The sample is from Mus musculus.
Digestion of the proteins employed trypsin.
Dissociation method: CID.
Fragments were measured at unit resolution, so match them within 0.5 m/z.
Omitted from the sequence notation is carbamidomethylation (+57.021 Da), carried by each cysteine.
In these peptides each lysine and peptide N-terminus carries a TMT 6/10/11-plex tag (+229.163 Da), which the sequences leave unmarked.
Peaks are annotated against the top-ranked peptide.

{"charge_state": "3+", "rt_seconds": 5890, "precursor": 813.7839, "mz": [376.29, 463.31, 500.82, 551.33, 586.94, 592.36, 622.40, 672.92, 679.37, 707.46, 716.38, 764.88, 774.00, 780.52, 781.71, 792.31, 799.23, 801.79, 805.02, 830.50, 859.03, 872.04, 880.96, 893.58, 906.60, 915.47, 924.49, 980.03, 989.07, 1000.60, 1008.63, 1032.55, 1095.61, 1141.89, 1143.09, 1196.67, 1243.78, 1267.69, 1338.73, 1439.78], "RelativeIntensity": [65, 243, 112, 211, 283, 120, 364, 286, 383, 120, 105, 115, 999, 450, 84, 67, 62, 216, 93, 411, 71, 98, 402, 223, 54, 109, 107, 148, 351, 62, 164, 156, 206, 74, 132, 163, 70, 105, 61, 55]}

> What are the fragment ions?
y1 +K (376.29), y2 +S (463.31), y3 +E (592.36), y4 +S (679.37), y5 +T (780.52), y6 +L (893.58), y7 +D (1008.63), y8 +S (1095.61), y9 +T (1196.67), y10 +A (1267.69), y11 +A (1338.73), y12 +T (1439.78), b5 (1000.60), b5^2 (500.82), b6^2 +T (551.33), b7^2 +A (586.94), b8 +A (1243.78), b8^2 (622.40), b9^2 +T (672.92), b10^2 +S (716.38), b11^2 +D (774.00), b12^2 +L (830.50), b13^2 +T (880.96), b14^2 +S (924.49), b15^2 +E (989.07), b16^2 +S (1032.55), b10-H2O^2 (707.46), b11-H2O^2 (764.88), b13-H2O^2 (872.04), b14-H2O^2 (915.47), b15-H2O^2 (980.03), y5 M+1 (781.71)

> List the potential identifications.
1. KGCPVTAATSDLTSESK (99%)

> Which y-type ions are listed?
y1, y2, y3, y4, y5, y6, y7, y8, y9, y10, y11 and y12.

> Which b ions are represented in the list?
b5, b6, b7, b8, b9, b10, b11, b12, b13, b14, b15 and b16.

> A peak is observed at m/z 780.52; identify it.
m/z 780.52 is y5: the last 5 residues (TSESK), charge 1+.